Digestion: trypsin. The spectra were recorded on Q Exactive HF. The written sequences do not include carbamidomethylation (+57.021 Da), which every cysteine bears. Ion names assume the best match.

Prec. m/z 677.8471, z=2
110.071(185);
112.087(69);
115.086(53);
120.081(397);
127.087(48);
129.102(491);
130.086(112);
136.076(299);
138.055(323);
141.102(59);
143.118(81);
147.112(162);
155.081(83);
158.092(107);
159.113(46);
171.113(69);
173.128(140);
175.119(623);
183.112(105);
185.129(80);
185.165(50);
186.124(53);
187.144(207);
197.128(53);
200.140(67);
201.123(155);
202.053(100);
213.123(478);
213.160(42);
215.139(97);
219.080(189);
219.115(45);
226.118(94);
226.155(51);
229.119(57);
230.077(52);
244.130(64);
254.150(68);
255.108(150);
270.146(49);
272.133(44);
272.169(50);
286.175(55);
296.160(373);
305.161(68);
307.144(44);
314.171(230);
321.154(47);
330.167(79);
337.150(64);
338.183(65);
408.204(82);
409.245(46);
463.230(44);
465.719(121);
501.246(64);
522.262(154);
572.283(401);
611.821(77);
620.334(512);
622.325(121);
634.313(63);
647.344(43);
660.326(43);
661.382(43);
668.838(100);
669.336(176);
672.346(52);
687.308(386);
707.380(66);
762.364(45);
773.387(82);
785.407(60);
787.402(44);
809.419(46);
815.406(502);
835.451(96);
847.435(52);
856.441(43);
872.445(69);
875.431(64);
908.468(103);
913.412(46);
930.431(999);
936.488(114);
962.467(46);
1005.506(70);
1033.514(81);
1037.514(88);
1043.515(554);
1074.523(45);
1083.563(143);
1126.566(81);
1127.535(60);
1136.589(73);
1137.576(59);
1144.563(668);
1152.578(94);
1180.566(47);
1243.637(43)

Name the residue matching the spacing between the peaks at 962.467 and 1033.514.
The separation is 71.047, consistent with alanine (A) at residue mass 71.037.

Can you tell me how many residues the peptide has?
Length: 11 residues.

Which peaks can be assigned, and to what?
y1: 175.119
y10(2+): 620.334
immonium F: 120.081
precursor-NH3(2+): 669.336
b2-NH3: 255.108
y9: 1083.563
y8: 936.488
y1-NH3: 158.092
precursor-H2O(2+): 668.838
y7: 835.451
a10: 1152.578
b9: 1033.514
y10-NH3(2+): 611.821
a9: 1005.506
immonium R-NH3: 112.087
y2-NH3: 305.161
y6: 707.380
b7: 875.431
b10: 1180.566
b8: 962.467
b6: 762.364
b2: 272.133
y4-NH3: 463.230

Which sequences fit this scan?
DRFTQNLSAFR [99%]

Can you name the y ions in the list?
y1, y6, y7, y8, y9 and y10.

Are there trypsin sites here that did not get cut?
Count: 1. Location: after R2.

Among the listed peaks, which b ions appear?
b2, b6, b7, b8, b9 and b10.